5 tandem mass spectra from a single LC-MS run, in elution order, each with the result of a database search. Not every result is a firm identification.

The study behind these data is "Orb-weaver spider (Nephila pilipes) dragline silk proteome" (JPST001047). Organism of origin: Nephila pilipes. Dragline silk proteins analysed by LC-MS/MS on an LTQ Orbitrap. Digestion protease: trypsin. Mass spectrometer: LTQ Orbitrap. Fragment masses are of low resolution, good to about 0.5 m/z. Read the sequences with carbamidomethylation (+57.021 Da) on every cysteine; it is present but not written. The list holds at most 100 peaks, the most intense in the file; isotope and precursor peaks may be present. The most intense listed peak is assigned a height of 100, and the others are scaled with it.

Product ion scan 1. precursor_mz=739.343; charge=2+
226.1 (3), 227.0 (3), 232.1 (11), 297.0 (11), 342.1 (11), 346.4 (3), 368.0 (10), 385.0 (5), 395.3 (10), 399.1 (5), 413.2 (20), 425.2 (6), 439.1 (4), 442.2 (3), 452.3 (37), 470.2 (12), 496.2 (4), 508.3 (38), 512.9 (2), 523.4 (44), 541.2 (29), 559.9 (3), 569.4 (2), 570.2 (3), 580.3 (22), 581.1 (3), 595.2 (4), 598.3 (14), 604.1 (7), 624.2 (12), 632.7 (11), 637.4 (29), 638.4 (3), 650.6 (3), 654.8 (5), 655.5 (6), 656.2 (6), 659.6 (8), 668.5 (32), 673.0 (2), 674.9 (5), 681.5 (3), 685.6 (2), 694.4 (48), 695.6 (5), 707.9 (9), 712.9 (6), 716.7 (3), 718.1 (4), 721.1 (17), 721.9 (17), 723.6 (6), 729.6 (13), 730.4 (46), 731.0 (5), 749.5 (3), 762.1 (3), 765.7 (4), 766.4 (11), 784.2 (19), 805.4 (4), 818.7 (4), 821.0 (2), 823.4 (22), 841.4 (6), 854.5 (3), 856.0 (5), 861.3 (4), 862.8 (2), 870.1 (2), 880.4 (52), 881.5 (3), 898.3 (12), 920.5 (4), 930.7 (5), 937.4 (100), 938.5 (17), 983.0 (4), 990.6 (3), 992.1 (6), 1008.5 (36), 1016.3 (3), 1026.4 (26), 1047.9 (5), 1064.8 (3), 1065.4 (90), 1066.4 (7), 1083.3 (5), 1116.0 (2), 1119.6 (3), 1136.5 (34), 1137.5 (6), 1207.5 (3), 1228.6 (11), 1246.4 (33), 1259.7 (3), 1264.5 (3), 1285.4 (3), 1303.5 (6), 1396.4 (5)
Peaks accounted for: 232.1 y2 | 452.3 y4 | 580.3 y5 | 637.4 y6 | 694.4 y7 | 823.4 y8 | 880.4 y9 | 937.4 y10 | 1008.5 y11 | 1065.4 y12 | 1136.5 y13 | 1207.5 y14 | 1264.5 y15 | 632.7 y15^2+ | 668.5 y16^2+ | 342.1 b5 | 413.2 b6 | 470.2 b7 | 541.2 b8 | 598.3 b9 | 841.4 b12 | 898.3 b13 | 1026.4 b14 | 1303.5 b17 | 805.4 y8-H2O | 766.4 b11-H2O | 1228.6 b16-H2O | 442.2 a7 | 395.3 y3 or b6-H2O | 730.4 p-H2O^2+ | 638.4 y6 M+1 | 881.5 y9 M+1 | 938.5 y10 M+1 | 1137.5 y13 M+1
Suggested sequence: AAAGAAGAGGEGGQGYGR [secure, 99%]

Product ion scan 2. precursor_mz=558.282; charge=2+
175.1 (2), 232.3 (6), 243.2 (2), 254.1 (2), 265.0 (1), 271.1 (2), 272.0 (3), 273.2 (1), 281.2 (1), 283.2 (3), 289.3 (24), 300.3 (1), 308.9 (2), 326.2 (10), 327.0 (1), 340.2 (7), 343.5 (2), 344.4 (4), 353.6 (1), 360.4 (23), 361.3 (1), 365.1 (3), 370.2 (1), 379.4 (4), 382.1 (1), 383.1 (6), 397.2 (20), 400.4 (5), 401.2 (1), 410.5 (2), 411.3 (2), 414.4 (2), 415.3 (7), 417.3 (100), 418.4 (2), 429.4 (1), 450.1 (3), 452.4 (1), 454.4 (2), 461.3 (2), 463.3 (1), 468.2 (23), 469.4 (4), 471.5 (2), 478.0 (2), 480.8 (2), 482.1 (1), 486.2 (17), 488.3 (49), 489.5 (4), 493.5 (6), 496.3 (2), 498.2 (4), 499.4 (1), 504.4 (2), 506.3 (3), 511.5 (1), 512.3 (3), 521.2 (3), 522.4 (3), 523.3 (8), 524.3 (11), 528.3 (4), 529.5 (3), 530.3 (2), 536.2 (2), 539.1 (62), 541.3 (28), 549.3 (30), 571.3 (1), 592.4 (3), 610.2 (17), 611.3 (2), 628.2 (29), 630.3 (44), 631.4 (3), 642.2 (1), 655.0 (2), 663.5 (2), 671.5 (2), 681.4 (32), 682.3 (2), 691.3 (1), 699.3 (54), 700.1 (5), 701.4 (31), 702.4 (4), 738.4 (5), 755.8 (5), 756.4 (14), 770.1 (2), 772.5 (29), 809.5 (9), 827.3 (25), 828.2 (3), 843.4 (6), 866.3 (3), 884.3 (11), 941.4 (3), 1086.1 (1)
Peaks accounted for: 232.3 y2 | 289.3 y3 | 360.4 y4 | 417.3 y5 | 488.3 y6 | 630.3 y8 | 701.4 y9 | 772.5 y10 | 843.4 y11 | 344.4 b5 | 415.3 b6 | 486.2 b7 | 628.2 b9 | 699.3 b10 | 756.4 b11 | 827.3 b12 | 884.3 b13 | 941.4 b14 | 541.3 y7-H2O | 326.2 b5-H2O | 397.2 b6-H2O | 468.2 b7-H2O | 610.2 b9-H2O | 681.4 b10-H2O | 738.4 b11-H2O | 809.5 b12-H2O | 866.3 b13-H2O | 549.3 p-H2O^2+ | 361.3 y4 M+1 | 418.4 y5 M+1 | 469.4 b7-H2O M+1 | 489.5 y6 M+1 | 611.3 b9-H2O M+1 | 631.4 y8 M+1 | 682.3 b10-H2O M+1 | 700.1 b10 M+1 | 702.4 y9 M+1 | 828.2 b12 M+1
Suggested sequence: GASGAAAAAAGAGGR [secure, 99%]

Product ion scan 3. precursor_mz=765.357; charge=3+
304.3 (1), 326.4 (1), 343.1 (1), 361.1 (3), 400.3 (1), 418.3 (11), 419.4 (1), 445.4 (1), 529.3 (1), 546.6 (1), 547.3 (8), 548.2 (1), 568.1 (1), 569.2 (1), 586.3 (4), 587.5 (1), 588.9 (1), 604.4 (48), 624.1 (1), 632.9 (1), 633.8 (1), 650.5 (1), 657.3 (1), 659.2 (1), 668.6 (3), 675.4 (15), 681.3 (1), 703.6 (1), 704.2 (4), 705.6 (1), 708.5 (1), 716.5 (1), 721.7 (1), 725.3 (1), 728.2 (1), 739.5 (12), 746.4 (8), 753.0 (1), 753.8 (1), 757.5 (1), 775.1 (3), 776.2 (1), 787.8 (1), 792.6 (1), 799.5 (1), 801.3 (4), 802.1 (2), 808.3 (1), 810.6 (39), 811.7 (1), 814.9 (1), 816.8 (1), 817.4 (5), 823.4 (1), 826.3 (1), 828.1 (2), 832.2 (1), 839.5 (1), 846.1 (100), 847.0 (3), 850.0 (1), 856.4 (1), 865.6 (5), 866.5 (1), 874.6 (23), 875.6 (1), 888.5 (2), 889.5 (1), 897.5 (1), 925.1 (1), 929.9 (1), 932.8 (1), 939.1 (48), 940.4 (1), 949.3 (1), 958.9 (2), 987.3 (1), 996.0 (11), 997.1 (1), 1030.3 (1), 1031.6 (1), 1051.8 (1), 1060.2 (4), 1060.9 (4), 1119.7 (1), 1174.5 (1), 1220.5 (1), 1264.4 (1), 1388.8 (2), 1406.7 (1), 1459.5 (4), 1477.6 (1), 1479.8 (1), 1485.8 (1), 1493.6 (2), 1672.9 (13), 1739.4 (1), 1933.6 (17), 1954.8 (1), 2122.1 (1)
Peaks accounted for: 361.1 y3 | 418.3 y4 | 547.3 y5 | 604.4 y6 | 675.4 y7 | 746.4 y8 | 817.4 y9 | 888.5 y10 | 668.6 b15^2+ | 704.2 b16^2+ | 739.5 b17^2+ | 775.1 b18^2+ | 810.6 b19^2+ | 846.1 b20^2+ | 874.6 b21^2+ | 939.1 b22^2+ | 996.0 b24^2+ | 1388.8 b16-H2O | 801.3 b19-H2O^2+ | 1672.9 b20-H2O | 419.4 y4 M+1 | 548.2 y5 M+1 | 889.5 y10 M+1
Suggested sequence: RGP[Oxidation]GFGGYGPGSSAAAAAAAGEGGER [outside chance, 30%] or other [favoured, 70%]

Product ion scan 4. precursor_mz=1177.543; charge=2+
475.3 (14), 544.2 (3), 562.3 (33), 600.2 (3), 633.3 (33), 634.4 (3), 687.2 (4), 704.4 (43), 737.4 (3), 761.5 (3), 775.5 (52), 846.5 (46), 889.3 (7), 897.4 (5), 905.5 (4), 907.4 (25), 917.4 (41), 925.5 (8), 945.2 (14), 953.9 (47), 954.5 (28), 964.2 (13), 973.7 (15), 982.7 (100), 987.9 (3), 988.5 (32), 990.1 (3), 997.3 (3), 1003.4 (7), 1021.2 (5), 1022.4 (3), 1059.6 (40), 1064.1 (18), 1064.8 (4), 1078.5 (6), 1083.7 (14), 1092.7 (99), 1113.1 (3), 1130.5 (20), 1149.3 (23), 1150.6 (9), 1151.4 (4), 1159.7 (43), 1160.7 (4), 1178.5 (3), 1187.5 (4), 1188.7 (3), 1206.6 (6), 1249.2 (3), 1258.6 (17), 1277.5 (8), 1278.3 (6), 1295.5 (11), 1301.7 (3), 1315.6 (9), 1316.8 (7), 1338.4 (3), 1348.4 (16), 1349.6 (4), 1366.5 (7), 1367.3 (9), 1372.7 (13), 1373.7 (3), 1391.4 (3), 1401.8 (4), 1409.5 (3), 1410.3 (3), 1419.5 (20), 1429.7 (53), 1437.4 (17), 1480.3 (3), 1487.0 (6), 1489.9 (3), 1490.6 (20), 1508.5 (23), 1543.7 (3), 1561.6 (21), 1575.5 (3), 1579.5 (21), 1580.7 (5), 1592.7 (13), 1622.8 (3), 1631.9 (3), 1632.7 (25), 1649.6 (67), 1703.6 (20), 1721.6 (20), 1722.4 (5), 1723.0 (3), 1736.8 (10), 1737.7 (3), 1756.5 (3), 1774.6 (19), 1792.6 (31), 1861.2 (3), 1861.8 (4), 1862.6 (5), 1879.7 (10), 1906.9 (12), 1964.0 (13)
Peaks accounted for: 475.3 y5 | 562.3 y6 | 633.3 y7 | 704.4 y8 | 775.5 y9 | 846.5 y10 | 917.4 y11 | 988.5 y12 | 1059.6 y13 | 1130.5 y14 | 1187.5 y15 | 1258.6 y16 | 1315.6 y17 | 1372.7 y18 | 1429.7 y19 | 1592.7 y20 | 1649.6 y21 | 1736.8 y22 | 1906.9 y24 | 953.9 y24^2+ | 1964.0 y25 | 1064.1 y26^2+ | 1092.7 y27^2+ | 925.5 b10 | 1295.5 b16 | 1366.5 b17 | 1508.5 b19 | 1579.5 b20 | 1721.6 b22 | 1879.7 b24 | 1631.9 y21-H2O | 945.2 y24-H2O^2+ | 973.7 y25-H2O^2+ | 1083.7 y27-H2O^2+ | 600.2 b7-H2O | 907.4 b10-H2O | 1078.5 b13-H2O | 1206.6 b15-H2O | 1277.5 b16-H2O | 1348.4 b17-H2O | 1419.5 b18-H2O | 1490.6 b19-H2O | 1561.6 b20-H2O | 1861.8 b24-H2O | 954.5 a11 | 1622.8 a21 | 982.7 y25^2+ or b11 | 1149.3 y28^2+ or b14-H2O | 1632.7 b21-H2O or y21-NH3 | 634.4 y7 M+1 | 1278.3 b16-H2O M+1 | 1373.7 y18 M+1 | 1580.7 b20 M+1 | 1737.7 y22 M+1
Suggested sequence: GIGYGP[Oxidation]GSGYGGGAGAAAAAAAASGEGGR [favoured, 75%] or other [outside chance, 25%]

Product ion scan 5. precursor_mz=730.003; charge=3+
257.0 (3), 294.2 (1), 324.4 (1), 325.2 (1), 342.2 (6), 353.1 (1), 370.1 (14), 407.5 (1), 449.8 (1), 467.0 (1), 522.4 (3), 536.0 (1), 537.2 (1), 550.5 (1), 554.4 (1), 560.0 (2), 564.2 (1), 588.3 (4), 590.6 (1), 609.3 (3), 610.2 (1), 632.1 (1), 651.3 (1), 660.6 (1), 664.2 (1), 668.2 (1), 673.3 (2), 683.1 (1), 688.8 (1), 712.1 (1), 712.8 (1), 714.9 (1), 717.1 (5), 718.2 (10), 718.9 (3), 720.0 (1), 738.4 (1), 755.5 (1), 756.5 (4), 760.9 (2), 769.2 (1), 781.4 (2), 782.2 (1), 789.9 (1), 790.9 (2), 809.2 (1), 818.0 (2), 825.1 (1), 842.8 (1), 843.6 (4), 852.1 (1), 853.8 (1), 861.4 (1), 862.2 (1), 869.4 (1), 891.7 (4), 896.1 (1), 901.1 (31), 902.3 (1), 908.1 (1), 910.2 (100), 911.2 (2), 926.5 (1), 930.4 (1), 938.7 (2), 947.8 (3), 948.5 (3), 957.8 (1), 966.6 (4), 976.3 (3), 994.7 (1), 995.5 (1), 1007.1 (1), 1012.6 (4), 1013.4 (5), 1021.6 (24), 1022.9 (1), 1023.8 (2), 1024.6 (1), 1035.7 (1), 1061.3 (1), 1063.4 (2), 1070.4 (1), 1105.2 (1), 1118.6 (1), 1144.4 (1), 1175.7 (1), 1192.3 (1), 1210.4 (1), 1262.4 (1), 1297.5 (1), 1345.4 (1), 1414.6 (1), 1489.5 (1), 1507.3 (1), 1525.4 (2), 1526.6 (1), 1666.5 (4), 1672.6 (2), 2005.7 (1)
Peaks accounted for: 522.4 y4 | 609.3 y5 | 756.5 y6 | 843.6 y7 | 588.3 y10^2+ | 760.9 y15^2+ | 910.2 y19^2+ | 966.6 y20^2+ | 257.0 b3 | 370.1 b4 | 1013.4 b13 | 1666.5 b19 | 891.7 b20^2+ | 947.8 b21^2+ | 1021.6 b22^2+ | 901.1 y19-H2O^2+ | 781.4 b18-H2O^2+ | 1012.6 b22-H2O^2+ | 342.2 a4 | 610.2 y5 M+1
Suggested sequence: AANIPSGGSGGGSGGW[Dioxidation]SFSDLFK [probable, 90%]